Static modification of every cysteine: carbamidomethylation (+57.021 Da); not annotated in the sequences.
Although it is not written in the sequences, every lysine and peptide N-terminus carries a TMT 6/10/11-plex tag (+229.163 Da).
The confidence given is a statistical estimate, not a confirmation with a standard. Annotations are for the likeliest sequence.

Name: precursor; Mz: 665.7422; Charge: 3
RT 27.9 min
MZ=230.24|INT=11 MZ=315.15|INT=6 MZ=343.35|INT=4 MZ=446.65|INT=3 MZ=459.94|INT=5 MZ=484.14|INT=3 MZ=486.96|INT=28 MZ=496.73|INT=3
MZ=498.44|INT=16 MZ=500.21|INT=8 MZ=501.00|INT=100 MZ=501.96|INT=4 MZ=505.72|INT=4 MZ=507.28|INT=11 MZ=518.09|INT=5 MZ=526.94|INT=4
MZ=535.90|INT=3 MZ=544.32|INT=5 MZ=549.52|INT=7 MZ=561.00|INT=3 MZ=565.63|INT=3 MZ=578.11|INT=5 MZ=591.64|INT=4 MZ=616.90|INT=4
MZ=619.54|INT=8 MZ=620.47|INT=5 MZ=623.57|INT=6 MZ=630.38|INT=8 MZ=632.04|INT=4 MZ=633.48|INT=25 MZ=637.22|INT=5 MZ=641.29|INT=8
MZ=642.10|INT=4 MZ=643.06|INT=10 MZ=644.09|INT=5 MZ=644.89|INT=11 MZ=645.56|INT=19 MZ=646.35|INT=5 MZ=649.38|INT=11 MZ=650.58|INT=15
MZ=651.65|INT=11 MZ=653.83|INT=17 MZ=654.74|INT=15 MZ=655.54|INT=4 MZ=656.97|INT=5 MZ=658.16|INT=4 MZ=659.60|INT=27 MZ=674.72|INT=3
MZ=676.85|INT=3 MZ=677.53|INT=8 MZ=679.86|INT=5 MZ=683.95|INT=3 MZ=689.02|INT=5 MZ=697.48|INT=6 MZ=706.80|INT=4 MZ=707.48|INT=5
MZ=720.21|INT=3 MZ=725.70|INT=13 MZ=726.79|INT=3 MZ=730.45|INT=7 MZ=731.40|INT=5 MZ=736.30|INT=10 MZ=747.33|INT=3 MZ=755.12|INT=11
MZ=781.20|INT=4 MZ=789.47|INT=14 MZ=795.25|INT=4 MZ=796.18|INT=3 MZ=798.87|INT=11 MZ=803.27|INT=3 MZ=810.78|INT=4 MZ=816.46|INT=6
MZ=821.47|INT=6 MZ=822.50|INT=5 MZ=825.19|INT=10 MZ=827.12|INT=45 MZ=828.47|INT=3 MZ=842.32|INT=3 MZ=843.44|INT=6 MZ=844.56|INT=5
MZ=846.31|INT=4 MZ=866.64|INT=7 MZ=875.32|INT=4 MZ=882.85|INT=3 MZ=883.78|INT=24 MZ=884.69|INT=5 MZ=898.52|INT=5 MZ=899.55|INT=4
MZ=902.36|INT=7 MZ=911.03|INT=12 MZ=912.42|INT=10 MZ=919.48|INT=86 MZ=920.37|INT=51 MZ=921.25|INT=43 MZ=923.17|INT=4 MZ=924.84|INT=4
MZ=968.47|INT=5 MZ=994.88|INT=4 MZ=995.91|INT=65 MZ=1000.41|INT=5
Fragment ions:
659.60 y(6)
995.91 y(10)
498.44 y(10)^2+
755.12 y(13)^2+
798.87 y(14)^2+
827.12 y(15)^2+
343.35 b(1)
501.00 b(6)^2+
633.48 b(9)^2+
725.70 b(11)^2+
825.19 b(13)^2+
911.03 b(15)^2+
789.47 b(12)^2+ or y(14)-H2O^2+
Putative IDs:
1. IGSGVKPPAALQATAR - 0.99
Precursor mass error: +0.3 ppm
Explained intensity: 33%
Backbone bonds with an ion: 9 of 15
Taxon: Homo sapiens
Precursor neutral mass: 1994.205 Da

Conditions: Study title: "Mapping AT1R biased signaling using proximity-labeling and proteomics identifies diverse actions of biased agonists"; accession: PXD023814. This one is from Homo sapiens. Proteolytic enzyme: trypsin. Ion dissociation was performed by CID. Low-resolution MS/MS; allow 0.5 m/z on fragment masses.